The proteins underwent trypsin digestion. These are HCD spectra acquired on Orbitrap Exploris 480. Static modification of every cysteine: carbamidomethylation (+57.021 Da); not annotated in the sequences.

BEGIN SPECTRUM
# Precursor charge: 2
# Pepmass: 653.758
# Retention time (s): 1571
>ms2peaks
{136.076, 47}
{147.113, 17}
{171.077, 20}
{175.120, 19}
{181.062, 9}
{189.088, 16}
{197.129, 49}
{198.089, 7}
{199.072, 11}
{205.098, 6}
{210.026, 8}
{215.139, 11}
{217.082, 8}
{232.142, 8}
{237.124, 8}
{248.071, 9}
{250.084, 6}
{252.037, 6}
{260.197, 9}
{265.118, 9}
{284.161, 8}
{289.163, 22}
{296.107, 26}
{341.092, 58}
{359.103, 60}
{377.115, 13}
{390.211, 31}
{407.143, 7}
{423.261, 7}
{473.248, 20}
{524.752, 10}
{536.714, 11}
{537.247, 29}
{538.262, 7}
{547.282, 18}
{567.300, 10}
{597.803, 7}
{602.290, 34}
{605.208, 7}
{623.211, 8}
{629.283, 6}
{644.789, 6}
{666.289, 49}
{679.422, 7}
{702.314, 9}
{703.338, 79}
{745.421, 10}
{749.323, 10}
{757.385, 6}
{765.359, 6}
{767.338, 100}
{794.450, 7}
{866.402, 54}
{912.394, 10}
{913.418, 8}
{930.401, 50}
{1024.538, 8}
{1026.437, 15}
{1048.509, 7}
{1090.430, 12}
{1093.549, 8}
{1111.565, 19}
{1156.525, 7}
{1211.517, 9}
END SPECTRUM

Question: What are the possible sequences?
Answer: ESCYTEM[Oxidation]TGGR - 0.99

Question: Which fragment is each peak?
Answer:
* 136.076 = imm Y
* 175.120 = y1
* 189.088 = a2
* 199.072 = b2-H2O
* 217.082 = b2
* 232.142 = y2
* 237.124 = internal YT-CO
* 248.071 = internal SC
* 265.118 = internal YT
* 289.163 = y3
* 359.103 = b3-H2O
* 377.115 = b3
* 390.211 = y4
* 473.248 = y5-CH4SO
* 536.714 = y9-H2O++
* 537.247 = y5
* 602.290 = y6-CH4SO
* 623.211 = b5-H2O
* 666.289 = y6
* 703.338 = y7-CH4SO
* 749.323 = y7-H2O
* 767.338 = y7
* 866.402 = y8-CH4SO
* 912.394 = y8-H2O
* 930.401 = y8
* 1026.437 = y9-CH4SO
* 1090.430 = y9

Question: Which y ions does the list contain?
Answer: y1, y2, y3, y4, y5, y6, y7, y8 and y9.

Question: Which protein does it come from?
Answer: Fibrillin-2-like (A0A8R2M7C5), residues 1030 to 1040; number of other genes with the same peptide: 1.

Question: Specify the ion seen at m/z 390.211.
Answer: The peak at m/z 390.211 is assigned to y4, which represents the last 4 residues (TGGR), charge 1+.

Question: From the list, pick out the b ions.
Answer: b2 and b3.